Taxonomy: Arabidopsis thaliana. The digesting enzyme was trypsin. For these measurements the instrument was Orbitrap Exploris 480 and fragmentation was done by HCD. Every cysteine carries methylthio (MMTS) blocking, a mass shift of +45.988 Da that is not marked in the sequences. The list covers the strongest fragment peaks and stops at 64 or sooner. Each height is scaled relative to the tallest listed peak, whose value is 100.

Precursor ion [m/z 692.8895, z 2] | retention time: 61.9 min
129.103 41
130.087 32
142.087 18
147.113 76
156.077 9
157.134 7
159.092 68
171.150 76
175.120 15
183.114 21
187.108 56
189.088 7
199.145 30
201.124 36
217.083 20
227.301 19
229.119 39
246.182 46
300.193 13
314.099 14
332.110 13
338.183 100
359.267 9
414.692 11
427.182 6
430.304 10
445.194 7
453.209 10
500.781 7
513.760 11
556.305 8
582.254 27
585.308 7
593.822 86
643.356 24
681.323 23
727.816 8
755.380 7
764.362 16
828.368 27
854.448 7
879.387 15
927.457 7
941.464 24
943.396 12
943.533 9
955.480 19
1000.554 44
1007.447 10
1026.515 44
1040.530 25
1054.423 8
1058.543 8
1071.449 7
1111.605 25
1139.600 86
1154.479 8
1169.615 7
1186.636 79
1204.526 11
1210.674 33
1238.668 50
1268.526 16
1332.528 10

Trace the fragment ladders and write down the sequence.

The precursor appears at m/z 692.8895 with charge 2+; its neutral mass is 1383.764 Da.

The y ladder begins at 19.018 (water plus a proton) and is read from the C-terminus:
y1 147.113: +128.095 = K
y2 246.182: +99.069 = V
y3 359.267: +113.085 = L/I
y4 430.304: +71.037 = A
y? 943.533: +513.229 = a gap of unknown composition
y? 1000.554: +57.021 = G
y? 1186.636: +186.082 = W
The gap from the last y ion to the whole peptide (MH+) is 198.14, which corresponds to possibly V + V

The b-ion series, read from the N-terminus, with a start of 1.007 (one proton):
b2 199.145: +198.138 = possibly V + V
b? 955.480: +756.335 = a gap of unknown composition
b? 1026.515: +71.035 = A
b? 1139.600: +113.085 = L/I
b? 1238.668: +99.068 = V
From the last b ion to the whole peptide (MH+ - H2O): 128.09 = K

Reading, N- to C-terminus: [gap 198.138]WG[gap 513.229]ALVK (unresolved stretches are given as masses). Read L as L or I.

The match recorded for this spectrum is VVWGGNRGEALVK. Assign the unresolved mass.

VV accounts for the 198.138 gap (calc. 198.137).
GNRGE accounts for the 513.229 gap (calc. 513.230).
Its calculated mass is 1383.762 Da, and the precursor gives 1383.764.

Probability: 99%
Matched peaks: {"1139.600": "b11", "593.822": "y11 2+", "1186.636": "y11", "147.113": "y1", "171.150": "a2", "159.092": "imm W", "1238.668": "b12", "246.182": "y2", "1000.554": "y10", "1026.515": "b10", "129.103": "y1-H2O", "1210.674": "a12", "130.087": "y1-NH3", "199.145": "b2", "1111.605": "a11", "643.356": "y12 2+", "955.480": "b9", "513.760": "b10 2+", "430.304": "y4", "943.533": "y9", "359.267": "y3", "1169.615": "y11-NH3", "585.308": "y11-NH3 2+", "500.781": "y10 2+"}